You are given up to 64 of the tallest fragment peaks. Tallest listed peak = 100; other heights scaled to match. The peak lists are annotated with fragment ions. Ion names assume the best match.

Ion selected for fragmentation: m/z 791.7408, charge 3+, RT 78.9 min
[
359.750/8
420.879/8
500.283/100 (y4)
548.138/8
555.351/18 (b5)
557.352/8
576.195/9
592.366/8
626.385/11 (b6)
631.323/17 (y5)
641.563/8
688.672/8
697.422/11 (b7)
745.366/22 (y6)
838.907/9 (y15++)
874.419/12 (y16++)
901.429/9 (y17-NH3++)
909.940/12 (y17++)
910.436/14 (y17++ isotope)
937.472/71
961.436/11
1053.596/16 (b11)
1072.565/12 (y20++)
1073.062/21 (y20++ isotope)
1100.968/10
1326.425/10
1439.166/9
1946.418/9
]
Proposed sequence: TQILVAAGADLFGEEINMPQQK
Posterior probability: 90%
PTMs: none
Taxon: Staphylococcus aureus
Precursor neutral mass: 2372.201 Da
Order not fixed by the main ion series: T1-Q2, I3-V5, G8-L11, F12-I16, P19-K22

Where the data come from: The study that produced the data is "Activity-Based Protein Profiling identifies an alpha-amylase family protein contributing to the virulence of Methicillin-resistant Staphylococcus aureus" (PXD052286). Organism: Staphylococcus aureus. Experimental condition: strain: USA300 JE2; material: cells; medium: tryptic soy agar with 100 mM MgCl2; time: 24 h growth; extract: streptavidin enrichment of probe-labelled proteins. Enzyme used for proteolysis: trypsin. MS/MS on LTQ Orbitrap, fragmentation by CID.